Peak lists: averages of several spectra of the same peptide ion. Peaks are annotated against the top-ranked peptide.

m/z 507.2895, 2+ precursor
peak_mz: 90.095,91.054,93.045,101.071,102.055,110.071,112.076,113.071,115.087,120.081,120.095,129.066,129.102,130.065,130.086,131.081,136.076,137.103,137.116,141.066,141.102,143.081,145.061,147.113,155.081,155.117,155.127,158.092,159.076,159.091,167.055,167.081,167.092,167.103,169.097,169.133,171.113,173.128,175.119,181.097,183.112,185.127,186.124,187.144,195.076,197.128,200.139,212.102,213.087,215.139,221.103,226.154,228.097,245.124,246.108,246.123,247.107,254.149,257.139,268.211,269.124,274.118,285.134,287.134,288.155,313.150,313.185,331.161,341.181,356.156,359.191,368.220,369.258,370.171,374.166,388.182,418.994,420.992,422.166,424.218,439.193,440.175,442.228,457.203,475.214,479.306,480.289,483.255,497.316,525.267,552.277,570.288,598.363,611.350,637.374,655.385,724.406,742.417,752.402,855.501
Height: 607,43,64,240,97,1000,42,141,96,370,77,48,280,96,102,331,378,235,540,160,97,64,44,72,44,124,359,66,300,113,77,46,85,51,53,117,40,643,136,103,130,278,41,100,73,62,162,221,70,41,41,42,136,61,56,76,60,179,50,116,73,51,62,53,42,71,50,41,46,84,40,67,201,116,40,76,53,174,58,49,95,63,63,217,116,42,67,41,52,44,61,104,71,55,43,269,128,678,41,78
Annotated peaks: y1 +K[Label:13C(6)15N(2)] at 155.127 | y2 +I at 268.211 | y3 +T at 369.258 | y4 +Q at 497.316 | y5 +T at 598.363 | y6 +G at 655.385 | y7 +S at 742.417 | y8 +L at 855.501 | b2 +AS at 159.076 | b4 +LS at 359.191 | y1-H2O at 137.116 | y4-H2O at 479.306 | y4-NH3 at 480.289 | y6-H2O at 637.374 | y7-H2O at 724.406 | b2-H2O at 141.066 | b3-H2O at 254.149 | b4-H2O at 341.181 | a2 at 131.081 | internal SGT-H2O at 228.097 | internal SGT at 246.108 | internal GTQ-H2O at 269.124 | internal GTQ at 287.134 | internal SLS at 288.155 | internal TQT-H2O at 313.150 | internal TQT at 331.161 | internal SGTQ at 374.166 | internal GTQT at 388.182 | imm(Q) at 101.071
Rank 1: ASLSGTQTIK[Label:13C(6)15N(2)], probability 0.99
Modifications: a heavy SILAC label on K10
Calculated mass: 1012.5644 Da
Matched intensity: 34%
Protein's organism: Escherichia coli

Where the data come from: The sample was sourced from Escherichia coli. Fragmented using HCD.